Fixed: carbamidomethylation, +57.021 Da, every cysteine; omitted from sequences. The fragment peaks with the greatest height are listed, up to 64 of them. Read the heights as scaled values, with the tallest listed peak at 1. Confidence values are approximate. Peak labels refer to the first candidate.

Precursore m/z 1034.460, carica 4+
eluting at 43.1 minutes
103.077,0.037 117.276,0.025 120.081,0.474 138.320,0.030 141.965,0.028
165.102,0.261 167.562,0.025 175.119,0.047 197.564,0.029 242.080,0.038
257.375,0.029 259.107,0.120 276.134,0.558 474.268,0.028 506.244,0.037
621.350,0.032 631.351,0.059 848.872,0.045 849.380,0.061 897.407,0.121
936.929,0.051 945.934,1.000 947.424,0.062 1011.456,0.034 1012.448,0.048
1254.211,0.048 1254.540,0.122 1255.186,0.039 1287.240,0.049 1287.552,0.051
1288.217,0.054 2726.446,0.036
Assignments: y1+ +R = 175.12, y5+ = 631.35, y15++ = 897.41, y16++ +P = 945.93, y34+++ = 1254.21, y35+++ +V = 1287.24, b2+ +FQ = 276.13, y16-H2O++ = 936.93, b2-NH3+ = 259.11, imm F = 120.08, y34+++ M+1 = 1254.54
Peptide matches: {"FQVSVINENHESSAAADDNTDPPHYEETSFGDEAQKR": "60%"}
Precursor neutral mass: 4133.811 Da

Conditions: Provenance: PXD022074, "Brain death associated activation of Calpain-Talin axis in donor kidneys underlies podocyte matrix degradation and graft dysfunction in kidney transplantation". The sample material stems from Homo sapiens. Sample details: run type: fraction series; material: kidney cortex biopsy, pooled; fraction: gel slice 06. Peptides were generated by digestion with trypsin. MS instrument: Q Exactive HF.